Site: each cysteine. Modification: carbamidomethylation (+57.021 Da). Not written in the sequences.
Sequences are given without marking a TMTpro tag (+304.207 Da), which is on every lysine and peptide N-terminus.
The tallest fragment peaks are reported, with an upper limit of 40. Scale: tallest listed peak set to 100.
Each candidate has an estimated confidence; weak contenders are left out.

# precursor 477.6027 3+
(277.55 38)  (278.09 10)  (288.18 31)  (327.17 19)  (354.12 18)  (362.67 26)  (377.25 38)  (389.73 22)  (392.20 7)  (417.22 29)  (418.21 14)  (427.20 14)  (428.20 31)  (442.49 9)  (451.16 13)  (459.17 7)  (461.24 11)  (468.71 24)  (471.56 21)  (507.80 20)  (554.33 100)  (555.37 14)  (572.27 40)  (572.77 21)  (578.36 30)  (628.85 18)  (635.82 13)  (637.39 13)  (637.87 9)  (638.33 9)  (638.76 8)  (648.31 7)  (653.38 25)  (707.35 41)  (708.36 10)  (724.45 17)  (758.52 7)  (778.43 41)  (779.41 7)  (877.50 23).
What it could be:
1. SSVEAVHELR, 99%
Elemental formula: C55[13C]7H104N16[15N]2O20 | Theoretical neutral mass: 1429.7850 Da | Bonds covered: 8 of 9 | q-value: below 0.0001 | Taxon: Streptomyces formicae
Annotation: y2 288.18; y5++ 327.17; y6++ 362.67; b5++ 389.73; b1 392.20; y3 417.22; y7++ 427.20; b2-H2O 461.24; p-H2O+++ 471.56; b7++ 507.80; y4 554.33; y4 isotope 555.37; b8++ 572.27; b3 578.36; b9++ 628.85; y5 653.38; b4 707.35; b4 isotope 708.36; y6 724.45; b5 778.43; b5 isotope 779.41; b6 877.50

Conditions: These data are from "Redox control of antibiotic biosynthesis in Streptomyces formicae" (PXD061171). The origin of the sample is Streptomyces formicae. Experimental condition: material: whole-cell biomass; medium: SFM agar; time: 5 days growth. The digesting enzyme was trypsin. Fragmentation by CID; spectra measured on Orbitrap Eclipse. Fragment tolerance: 0.5 m/z.